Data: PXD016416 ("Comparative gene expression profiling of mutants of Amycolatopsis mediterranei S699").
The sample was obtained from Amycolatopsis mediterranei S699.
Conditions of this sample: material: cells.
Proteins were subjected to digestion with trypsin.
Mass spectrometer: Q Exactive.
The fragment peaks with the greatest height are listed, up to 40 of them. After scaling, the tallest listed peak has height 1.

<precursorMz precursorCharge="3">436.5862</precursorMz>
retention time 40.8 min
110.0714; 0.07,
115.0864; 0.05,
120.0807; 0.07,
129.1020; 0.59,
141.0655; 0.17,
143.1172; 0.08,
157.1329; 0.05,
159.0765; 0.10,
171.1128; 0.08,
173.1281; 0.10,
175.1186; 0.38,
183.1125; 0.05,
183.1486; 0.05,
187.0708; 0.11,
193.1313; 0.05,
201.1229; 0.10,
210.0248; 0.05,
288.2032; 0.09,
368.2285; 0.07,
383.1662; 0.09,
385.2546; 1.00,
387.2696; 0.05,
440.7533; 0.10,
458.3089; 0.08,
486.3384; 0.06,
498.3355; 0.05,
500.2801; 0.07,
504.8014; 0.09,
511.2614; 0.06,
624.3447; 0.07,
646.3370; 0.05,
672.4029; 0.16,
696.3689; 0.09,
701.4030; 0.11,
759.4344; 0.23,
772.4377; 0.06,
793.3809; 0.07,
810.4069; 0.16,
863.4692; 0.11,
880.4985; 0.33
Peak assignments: 175.1186 is y1 +R; 288.2032 is y2 +L; 385.2546 is y3 +P; 193.1313 is y3++; 498.3355 is y4 +L; 880.4985 is y8; 440.7533 is y8++; 504.8014 is y9++ +K; 187.0708 is b2 +AD; 696.3689 is b7; 810.4069 is b8 +N; 368.2285 is y3-NH3; 863.4692 is y8-NH3; 793.3809 is b8-NH3; 159.0765 is a2; 383.1662 is int(PGNN)
First choice: ADIKPGNNLPLR
How sure: 0.99
Mods: none
Precursor mass error: +0.8 ppm
Matched intensity: 54%
Bond coverage: 8 of 11
Protein match: Large ribosomal subunit protein uL2 (rplB, A0A9R0NRE5)
Neutral mass: 1306.737 Da
Residues whose order the peaks leave open: A1-D2, P5-N7
Likely interfering peptide: LSGEVVLR (2+, m/z 436.76): 201.1229 is b2; 387.2696 is y3; 486.3384 is y4; 672.4029 is y6; 759.4344 is y7